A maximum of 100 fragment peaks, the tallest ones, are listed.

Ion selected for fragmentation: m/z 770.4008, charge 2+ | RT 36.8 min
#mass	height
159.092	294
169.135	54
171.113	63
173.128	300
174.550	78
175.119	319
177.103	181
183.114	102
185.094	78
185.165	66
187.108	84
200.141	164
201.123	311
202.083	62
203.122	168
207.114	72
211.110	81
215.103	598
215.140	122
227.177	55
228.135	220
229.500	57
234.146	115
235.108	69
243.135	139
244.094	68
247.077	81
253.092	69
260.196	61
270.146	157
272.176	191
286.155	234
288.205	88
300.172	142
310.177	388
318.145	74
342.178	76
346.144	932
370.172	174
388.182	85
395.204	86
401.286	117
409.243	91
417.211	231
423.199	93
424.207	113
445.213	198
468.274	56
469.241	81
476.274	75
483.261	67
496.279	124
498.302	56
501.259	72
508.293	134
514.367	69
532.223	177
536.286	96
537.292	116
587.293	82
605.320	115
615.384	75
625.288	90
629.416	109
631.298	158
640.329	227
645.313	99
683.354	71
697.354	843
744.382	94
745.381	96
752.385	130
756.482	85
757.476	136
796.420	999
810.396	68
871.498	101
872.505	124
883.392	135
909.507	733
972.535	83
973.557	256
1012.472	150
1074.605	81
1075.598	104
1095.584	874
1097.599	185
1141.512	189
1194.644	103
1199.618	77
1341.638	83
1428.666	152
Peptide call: VDMVWIVGGSSVYK
Probability: 0.99
Modifications: none
Theoretical neutral mass: 1538.7803 Da
Error: +4.4 ppm
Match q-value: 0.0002
Matched peaks: imm(W) at 159.09, a2 at 187.11, int. GGS at 202.08, b2 at 215.10, int. DM at 247.08, int. WI-CO at 272.18, int. VW at 286.16, int. WI at 300.17, y2 at 310.18, a3 at 318.15, b3 at 346.14, y3 at 409.24, b4 at 445.21, y4 at 496.28, int. DMVW at 532.22, b5 at 631.30, y6 at 640.33, y7 at 697.35, b6 at 744.38, y8 at 796.42, y9 at 909.51, y10 at 1095.58, y11 at 1194.64
Looks chimeric with: GIDHIFSSFNNTTDQNILLR [z=3] - b2 at 171.11, y1 at 175.12, y2 at 288.21, y3 at 401.29, b4 at 423.20, b5 at 536.29, b6 at 683.35, y7 at 871.50

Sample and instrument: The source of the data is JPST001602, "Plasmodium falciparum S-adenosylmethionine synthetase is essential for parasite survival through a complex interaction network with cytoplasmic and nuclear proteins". Sample conditions: organism: Plasmodium falciparum; strain: NF54; extract: streptavidin pull-down of biotinylated proteins; method: nanoLC-MS/MS Orbitrap Exploris 480 DDA positive mode. Proteins were subjected to digestion with trypsin. Ion dissociation was performed by HCD.